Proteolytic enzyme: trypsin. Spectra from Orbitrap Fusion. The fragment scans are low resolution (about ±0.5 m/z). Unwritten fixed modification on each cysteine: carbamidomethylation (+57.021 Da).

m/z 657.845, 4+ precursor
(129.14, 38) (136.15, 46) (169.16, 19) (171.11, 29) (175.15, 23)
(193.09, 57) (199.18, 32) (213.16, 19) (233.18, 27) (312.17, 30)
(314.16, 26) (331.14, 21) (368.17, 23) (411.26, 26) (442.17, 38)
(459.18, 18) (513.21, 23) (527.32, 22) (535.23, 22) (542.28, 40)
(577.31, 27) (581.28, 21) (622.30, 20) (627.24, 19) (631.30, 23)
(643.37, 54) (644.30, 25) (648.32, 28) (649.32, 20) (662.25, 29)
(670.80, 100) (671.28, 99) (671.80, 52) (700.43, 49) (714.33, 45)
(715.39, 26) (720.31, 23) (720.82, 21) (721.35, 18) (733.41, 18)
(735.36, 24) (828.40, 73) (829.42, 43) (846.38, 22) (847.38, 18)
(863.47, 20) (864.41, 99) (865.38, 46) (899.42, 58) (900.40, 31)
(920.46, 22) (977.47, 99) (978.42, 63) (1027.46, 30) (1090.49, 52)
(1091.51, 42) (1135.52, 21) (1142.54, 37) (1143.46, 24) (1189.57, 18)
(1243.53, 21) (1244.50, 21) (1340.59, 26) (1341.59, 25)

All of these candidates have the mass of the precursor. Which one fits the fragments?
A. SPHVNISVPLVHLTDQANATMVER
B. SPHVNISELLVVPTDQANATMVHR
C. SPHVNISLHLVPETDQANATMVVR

Answer: B
The number of matched b and y ions is 7 for A, 25 for B and 8 for C.

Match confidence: very high, 99%
Explained peaks:
ion	m/z
y1	175.15
y2	312.17
b7++	368.17
y3	411.26
b5	535.23
y4	542.28
y11++	622.30
b6-NH3	631.30
y5	643.37
y5 isotope	644.30
b6	648.32
y12++	670.80
y6	714.33
y6 isotope	715.39
y13++	720.31
b7	735.36
y7	828.40
y7 isotope	829.42
b8-H2O	846.38
b8	864.41
b8 isotope	865.38
y8	899.42
y8 isotope	900.40
b9	977.47
b9 isotope	978.42
y9	1027.46
b10	1090.49
b10 isotope	1091.51
y10	1142.54
y10 isotope	1143.46
b11	1189.57
y11	1243.53
y11 isotope	1244.50
y12	1340.59
y12 isotope	1341.59